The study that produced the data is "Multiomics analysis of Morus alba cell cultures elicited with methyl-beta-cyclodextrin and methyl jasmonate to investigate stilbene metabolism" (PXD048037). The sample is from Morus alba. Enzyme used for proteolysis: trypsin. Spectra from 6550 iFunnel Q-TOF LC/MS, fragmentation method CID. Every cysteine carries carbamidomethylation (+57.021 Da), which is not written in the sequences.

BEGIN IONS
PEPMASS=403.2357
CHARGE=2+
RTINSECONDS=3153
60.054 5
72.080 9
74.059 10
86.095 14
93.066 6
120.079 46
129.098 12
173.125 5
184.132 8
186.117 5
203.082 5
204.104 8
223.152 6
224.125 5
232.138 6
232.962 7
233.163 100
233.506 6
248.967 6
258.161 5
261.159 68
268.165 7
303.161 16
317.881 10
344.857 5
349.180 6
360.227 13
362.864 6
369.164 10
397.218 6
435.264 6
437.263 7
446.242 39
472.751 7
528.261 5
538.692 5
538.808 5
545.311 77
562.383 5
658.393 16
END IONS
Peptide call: LFNAVNK
Probability: 40%
Labelled peaks: 233.163 -> a_2+, 545.311 -> b_5+, 261.159 -> b_2+, 120.079 -> Imm-F, 446.242 -> b_4+, 86.095 -> Imm-L/I, 360.227 -> y_3+, 72.080 -> Imm-V